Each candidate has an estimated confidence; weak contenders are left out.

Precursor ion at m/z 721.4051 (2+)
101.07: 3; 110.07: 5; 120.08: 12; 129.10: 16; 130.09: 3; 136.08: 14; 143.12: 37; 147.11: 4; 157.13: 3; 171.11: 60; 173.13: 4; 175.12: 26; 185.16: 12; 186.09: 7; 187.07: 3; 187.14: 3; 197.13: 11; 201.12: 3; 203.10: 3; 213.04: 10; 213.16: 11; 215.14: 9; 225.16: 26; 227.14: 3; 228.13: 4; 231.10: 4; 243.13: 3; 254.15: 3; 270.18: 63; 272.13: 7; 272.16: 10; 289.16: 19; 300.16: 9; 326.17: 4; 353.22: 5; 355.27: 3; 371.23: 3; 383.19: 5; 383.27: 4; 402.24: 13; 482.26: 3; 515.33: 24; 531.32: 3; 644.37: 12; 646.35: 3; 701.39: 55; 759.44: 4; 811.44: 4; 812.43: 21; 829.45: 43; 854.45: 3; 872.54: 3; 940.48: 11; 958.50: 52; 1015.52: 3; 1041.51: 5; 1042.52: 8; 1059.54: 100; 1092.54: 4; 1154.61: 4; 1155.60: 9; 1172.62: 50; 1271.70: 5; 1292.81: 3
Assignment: GLVLTEQGELLNR
Conf.: very high, 99%
Next best: none in contention
PTMs: none
Share of listed intensity explained: 81%
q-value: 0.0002
Peak annotations:
- 101.07: immonium Q
- 143.12: a2+
- 171.11: b2+
- 175.12: y1+
- 185.16: internal LV-CO
- 186.09: internal QG
- 187.07: internal GE
- 187.14: internal LT-CO
- 197.13: internal LT-H2O
- 203.10: internal TE-CO
- 213.16: internal LV
- 215.14: internal LT
- 228.13: internal LN
- 231.10: internal TE
- 243.13: internal EL
- 270.18: b3+
- 272.13: y2-NH3+
- 289.16: y2+
- 300.16: internal GEL
- 383.27: b4+
- 402.24: y3+
- 515.33: y4+
- 644.37: y5+
- 701.39: y6+
- 811.44: y7-H2O+
- 812.43: y7-NH3+
- 829.45: y7+
- 940.48: y8-H2O+
- 958.50: y8+
- 1042.52: y9-NH3+
- 1059.54: y9+
- 1154.61: y10-H2O+
- 1155.60: y10-NH3+
- 1172.62: y10+
- 1271.70: y11+

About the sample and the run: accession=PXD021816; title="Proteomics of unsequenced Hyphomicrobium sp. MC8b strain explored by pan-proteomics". The sample is from Hyphomicrobium sp. MC8b. Differential label-free shotgun proteomics of the unsequenced dichloromethane-degrading bacterium Hyphomicrobium sp. MC8b grown with dichloromethane or methanol as sole carbon source (five biological replicates each in the study), searched against a pan-proteome database of 13 Hyphomicrobium genomes. The aim was to identify proteins needed for dichloromethane degradation, notably the DcmA dehalogenase. Conditions of this sample: strain: MC8b; material: cells; medium: mineral minimal medium; time: exponential phase; genome: PRJEB40967. Digestion of the proteins employed trypsin. For these measurements the instrument was Q Exactive HF.